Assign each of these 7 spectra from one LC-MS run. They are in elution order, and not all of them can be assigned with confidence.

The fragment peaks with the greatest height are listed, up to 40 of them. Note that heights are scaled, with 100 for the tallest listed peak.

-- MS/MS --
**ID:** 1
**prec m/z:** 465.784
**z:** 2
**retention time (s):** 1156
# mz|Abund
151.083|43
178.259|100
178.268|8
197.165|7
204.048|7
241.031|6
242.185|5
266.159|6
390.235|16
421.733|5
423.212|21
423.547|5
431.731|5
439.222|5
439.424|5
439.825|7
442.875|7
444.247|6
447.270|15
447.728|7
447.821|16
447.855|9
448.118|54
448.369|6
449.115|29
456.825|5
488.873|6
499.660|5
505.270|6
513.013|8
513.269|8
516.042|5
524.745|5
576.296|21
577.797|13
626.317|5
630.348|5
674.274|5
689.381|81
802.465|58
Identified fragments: 390.235 y4, 576.296 y6, 689.381 y7, 802.465 y8, 242.185 b2
Best match: KILADATAK (prob. 98%)
Molecular formula: C41H75N11O13
Calculated mass: 929.5546 Da
Share of listed intensity explained: 29%

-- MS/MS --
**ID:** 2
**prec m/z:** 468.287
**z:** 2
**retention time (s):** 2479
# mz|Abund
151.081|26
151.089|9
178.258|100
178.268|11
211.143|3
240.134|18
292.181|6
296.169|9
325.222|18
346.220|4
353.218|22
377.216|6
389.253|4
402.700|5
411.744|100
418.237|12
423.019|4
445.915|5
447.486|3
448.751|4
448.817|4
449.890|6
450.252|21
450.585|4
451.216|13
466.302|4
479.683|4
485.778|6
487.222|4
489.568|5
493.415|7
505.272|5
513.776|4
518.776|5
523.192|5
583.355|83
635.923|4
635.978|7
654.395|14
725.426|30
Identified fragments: 389.253 y3, 654.395 y6, 725.426 y7, 411.744 y8²⁺, 211.143 b2
Best match: LPAPPARTL (prob. 55%); else LPAALLQPN-[-0.9840] (prob. 15%); else another sequence or form (prob. 30%)
More than one sequence is compatible with the scan.

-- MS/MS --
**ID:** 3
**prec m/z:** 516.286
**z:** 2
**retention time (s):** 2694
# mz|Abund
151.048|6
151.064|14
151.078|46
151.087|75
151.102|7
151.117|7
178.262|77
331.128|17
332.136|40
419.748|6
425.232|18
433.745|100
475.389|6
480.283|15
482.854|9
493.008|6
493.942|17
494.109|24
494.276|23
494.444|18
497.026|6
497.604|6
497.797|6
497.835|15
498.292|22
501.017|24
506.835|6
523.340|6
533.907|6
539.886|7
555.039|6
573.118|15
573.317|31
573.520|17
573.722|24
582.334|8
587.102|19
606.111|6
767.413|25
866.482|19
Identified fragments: 582.334 b5, 767.413 b7, 866.482 b8, 433.745 b8²⁺, 425.232 b8-NH3²⁺
Best match: RPSQLGQVF (prob. 40%); else another sequence or form (prob. 60%)

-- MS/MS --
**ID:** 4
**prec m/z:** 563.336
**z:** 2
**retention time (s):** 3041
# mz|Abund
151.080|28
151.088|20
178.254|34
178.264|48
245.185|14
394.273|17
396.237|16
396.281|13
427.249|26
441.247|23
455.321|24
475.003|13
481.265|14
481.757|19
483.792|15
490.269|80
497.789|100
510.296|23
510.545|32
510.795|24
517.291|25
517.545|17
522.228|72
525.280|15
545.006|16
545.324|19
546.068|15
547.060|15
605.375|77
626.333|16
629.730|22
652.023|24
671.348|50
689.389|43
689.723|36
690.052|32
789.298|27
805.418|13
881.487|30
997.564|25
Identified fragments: 245.185 y2, 455.321 y4, 997.564 y8, 671.348 b5, 881.487 b7, 441.247 b7²⁺, 497.789 b8²⁺
Best match: KYLEHPLLL (prob. 65%); else another sequence or form (prob. 35%)

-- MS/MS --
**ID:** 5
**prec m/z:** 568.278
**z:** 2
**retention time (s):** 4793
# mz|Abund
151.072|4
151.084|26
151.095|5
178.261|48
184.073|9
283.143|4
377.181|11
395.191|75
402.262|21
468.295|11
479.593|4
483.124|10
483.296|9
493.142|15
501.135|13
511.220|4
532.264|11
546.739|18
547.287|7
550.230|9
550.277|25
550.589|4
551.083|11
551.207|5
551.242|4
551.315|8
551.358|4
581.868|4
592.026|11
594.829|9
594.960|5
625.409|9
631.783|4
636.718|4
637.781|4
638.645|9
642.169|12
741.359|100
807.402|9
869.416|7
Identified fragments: nothing assigned
Best match: unassigned

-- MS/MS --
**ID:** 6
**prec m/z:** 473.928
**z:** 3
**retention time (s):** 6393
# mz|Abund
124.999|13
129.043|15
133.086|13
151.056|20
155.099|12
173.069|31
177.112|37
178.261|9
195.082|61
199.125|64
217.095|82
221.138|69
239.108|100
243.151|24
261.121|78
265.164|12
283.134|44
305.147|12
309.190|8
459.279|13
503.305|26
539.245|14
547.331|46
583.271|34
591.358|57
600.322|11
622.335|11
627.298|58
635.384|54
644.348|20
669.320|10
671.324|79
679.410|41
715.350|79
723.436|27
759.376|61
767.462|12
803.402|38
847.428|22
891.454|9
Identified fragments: nothing assigned
Best match: unknown

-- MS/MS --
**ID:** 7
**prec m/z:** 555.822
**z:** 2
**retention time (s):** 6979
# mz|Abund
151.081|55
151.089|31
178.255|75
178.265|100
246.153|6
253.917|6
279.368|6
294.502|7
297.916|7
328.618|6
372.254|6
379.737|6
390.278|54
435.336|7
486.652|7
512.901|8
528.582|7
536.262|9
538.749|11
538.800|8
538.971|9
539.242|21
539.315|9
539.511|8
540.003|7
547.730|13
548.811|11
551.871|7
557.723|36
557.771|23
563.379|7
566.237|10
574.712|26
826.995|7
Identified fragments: nothing assigned
Best match: no reliable match

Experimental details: The sample material stems from Homo sapiens. Recorded for this sample: material: brain tumor tissue; clinical group: medulloblastoma; extract: HLA class I immunoprecipitation (W6/32). The spectra come from peptides that were not subjected to protease digestion. Acquired on Orbitrap Fusion Lumos with CID.